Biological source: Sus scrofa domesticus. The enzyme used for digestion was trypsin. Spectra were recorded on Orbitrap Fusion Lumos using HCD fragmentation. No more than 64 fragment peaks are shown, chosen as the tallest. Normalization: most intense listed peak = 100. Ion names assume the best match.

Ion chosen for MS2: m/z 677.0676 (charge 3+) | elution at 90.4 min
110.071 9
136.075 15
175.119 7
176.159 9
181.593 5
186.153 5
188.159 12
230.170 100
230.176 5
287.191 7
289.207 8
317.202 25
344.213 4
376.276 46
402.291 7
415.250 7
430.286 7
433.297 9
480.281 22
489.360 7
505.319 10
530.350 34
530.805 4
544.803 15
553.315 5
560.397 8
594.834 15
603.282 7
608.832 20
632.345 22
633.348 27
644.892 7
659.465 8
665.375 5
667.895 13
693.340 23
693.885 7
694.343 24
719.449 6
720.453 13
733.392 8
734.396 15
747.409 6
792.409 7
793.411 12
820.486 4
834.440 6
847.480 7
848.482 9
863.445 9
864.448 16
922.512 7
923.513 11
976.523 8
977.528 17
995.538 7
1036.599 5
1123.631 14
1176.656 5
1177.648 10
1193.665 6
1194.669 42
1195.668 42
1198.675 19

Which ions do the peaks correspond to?
376.276 is y1+, 433.297 is y2+, 530.350 is y3+, 480.281 is b4++, 544.803 is b5++, 608.832 is b6++, 665.375 is b7++, 693.885 is b8++, 230.170 is tag ion

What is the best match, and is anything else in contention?
  [TMT6plex]-EK[TMT6plex]QDEQIGLPGK[TMT6plex] | 99%

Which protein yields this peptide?
DNA topoisomerase 2-alpha (TOP2A, O46374), residues 1185 to 1196.

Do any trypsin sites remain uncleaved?
Cleavage was missed after K2, for a total of 1.

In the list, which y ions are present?
y1, y2 and y3.